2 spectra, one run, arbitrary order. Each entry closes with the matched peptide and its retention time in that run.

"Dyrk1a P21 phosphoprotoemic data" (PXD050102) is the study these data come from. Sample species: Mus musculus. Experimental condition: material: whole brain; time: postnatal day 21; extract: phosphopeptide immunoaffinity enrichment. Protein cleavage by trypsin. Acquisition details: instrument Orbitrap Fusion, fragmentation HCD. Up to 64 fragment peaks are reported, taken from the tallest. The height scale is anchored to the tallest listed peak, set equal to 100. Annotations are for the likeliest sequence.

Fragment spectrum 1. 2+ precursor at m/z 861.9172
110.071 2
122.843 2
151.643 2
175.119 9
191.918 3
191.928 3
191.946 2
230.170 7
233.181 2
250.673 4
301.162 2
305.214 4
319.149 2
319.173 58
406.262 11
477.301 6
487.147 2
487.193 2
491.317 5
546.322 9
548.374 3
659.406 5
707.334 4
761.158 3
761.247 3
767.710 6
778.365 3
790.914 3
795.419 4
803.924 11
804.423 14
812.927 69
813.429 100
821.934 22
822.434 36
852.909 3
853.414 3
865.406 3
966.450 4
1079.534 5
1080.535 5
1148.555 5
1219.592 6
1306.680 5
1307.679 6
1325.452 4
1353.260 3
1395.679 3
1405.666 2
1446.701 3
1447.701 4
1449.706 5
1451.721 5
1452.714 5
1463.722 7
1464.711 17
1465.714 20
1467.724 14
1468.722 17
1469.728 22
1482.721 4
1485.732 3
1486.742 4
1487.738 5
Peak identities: 813.429 precursor-H3PO4^2 M+1, 812.927 precursor-H3PO4^2, 319.173 y3, 406.262 b1, 175.119 y1, 546.322 b3-H3PO4, 1307.679 b11-H3PO4 M+1, 477.301 b2, 1219.592 y13-H3PO4, 1080.535 y11 M+1, 1079.534 y11, 659.406 b4-H3PO4, 1148.555 y12-H3PO4, 1306.680 b11-H3PO4, 966.450 y10, 707.334 y7, 305.214 tag ion, 853.414 precursor-H2O^2 M+1, 865.406 y9, 778.365 y8, 852.909 precursor-H2O^2, 301.162 y3-H2O
Best match: (+304.21)-TAS(+79.97)LTSASSVDGSR
Match confidence: 99%
Eluted at 53.8 min

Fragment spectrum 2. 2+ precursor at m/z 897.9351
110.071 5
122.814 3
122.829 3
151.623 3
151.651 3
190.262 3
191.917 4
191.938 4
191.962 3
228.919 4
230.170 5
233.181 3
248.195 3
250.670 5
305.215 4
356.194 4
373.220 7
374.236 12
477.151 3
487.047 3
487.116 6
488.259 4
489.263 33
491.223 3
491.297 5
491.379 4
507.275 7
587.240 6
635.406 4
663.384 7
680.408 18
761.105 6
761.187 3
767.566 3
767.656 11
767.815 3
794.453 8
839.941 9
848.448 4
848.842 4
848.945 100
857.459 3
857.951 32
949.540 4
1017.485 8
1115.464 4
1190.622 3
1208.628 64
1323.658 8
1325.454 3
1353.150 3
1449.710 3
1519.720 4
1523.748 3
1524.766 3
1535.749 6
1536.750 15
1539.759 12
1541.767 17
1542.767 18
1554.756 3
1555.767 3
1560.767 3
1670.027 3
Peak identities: 848.945 precursor-H3PO4^2, 1208.628 y11, 489.263 b2-H3PO4, 680.408 y6, 1323.658 y12, 1017.485 b7-H3PO4, 794.453 y7, 373.220 y3, 663.384 y6-NH3, 587.240 b2, 356.194 y3-NH3, 305.215 tag ion, 1115.464 b7, 1190.622 y11-H2O
Best match: (+304.21)-S(+79.97)DPTSENPPLPTR
Match confidence: 99%
Eluted at 60.2 min